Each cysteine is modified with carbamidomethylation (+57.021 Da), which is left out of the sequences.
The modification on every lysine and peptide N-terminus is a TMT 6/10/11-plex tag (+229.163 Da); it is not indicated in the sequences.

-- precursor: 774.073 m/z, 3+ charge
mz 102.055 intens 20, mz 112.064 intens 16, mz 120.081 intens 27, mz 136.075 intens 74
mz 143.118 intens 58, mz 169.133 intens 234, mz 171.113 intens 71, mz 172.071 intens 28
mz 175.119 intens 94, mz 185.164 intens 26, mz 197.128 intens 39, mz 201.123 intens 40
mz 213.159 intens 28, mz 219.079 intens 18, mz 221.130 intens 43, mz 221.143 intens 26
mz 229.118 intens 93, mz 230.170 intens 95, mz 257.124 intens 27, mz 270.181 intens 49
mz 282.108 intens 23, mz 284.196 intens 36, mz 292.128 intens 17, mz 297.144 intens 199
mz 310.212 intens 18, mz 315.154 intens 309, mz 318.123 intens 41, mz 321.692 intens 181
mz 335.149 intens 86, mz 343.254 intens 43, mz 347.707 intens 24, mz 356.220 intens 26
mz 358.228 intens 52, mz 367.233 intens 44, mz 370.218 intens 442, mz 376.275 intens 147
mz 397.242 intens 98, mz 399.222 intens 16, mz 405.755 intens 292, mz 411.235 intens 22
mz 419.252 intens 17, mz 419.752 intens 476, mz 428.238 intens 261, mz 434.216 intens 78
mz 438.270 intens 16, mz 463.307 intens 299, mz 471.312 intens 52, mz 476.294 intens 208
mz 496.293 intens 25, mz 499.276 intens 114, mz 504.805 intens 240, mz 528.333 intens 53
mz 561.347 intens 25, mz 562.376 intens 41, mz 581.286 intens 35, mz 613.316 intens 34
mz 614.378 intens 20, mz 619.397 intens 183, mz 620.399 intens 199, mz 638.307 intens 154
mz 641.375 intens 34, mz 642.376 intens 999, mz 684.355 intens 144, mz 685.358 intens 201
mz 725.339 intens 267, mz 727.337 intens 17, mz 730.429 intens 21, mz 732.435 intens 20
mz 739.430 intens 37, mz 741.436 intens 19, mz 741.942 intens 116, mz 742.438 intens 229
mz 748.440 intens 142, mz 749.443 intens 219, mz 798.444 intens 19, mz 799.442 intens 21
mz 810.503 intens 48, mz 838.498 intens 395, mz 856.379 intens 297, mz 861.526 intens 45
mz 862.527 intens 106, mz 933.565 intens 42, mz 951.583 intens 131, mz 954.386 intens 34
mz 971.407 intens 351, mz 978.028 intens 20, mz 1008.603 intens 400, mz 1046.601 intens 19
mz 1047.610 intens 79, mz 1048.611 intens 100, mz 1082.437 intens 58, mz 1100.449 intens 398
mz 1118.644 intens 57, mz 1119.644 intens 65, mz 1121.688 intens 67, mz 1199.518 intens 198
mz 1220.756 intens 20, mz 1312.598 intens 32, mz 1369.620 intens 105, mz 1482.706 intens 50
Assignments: 175.119 y(1) | 335.149 y(2) | 434.216 y(3) | 581.286 y(4) | 638.307 y(5) | 725.339 y(6) | 856.379 y(7) | 971.407 y(8) | 1100.449 y(9) | 1199.518 y(10) | 1312.598 y(11) | 1369.620 y(12) | 1482.706 y(13) | 358.228 b(1) | 471.312 b(2) | 528.333 b(3) | 642.376 b(4) | 739.430 b(5) | 838.498 b(6) | 951.583 b(7) | 1008.603 b(8) | 1121.688 b(9) | 1220.756 b(10) | 318.123 y(2)-NH3 | 954.386 y(8)-NH3 | 1082.437 y(9)-H2O | 933.565 b(7)-H2O | 614.378 a(4) | 810.503 a(6) | 143.118 internal LG-CO | 169.133 internal PV-CO | 171.113 internal LG | 172.071 internal GN | 185.164 internal VI-CO | 197.128 internal PV | 201.123 internal VE-CO | 213.159 internal VI | 219.079 internal MS | 229.118 internal VE | 270.181 internal VIG | 284.196 internal IGI | 292.128 internal SGF | 310.212 internal PVI | 367.233 internal PVIG | 399.222 internal GIVE | 102.055 imm(E) | 120.081 imm(F) | 230.170 tag ion
Best hit: QLGNPVIGIVEN(deam)MSGFVCR
Match confidence: high
PTMs: deamidation on N12
Bond coverage: 18 of 18
Protein match: Iron-sulfur cluster carrier protein (DQK91_17290, A0A6P1ZEL3)
Residues whose order the peaks leave open: none

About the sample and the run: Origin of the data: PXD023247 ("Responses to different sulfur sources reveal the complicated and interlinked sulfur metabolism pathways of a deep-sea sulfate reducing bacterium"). The sample was sourced from Oceanidesulfovibrio marinus. Sample conditions: run type: fraction series; strain: CS1; material: cells. Proteolysis was carried out with trypsin. MS2 spectra: HCD, acquired on Q Exactive Plus.